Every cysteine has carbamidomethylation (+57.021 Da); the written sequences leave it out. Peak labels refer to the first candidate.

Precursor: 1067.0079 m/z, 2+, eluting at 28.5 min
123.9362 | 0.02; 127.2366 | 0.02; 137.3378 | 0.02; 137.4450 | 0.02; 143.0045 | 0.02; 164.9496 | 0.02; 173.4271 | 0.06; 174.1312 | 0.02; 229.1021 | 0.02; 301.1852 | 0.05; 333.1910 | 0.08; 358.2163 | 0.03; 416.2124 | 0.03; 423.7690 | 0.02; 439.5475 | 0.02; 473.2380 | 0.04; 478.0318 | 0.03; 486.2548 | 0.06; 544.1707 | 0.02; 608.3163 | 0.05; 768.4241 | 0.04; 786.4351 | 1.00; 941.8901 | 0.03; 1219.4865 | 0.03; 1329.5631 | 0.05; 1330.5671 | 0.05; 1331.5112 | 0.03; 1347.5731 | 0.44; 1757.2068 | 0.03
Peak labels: no ion series assigned
Candidate: unassigned

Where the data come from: Sample source (organism): Homo sapiens. The sample: strain: HEK293T; material: cells; genotype: 3x-FLAG empty vector; treatment: anti-FLAG pull-down; extract: anti-FLAG immunoprecipitation. Digestion was done with trypsin. Fragmentation by HCD; spectra measured on Orbitrap Fusion.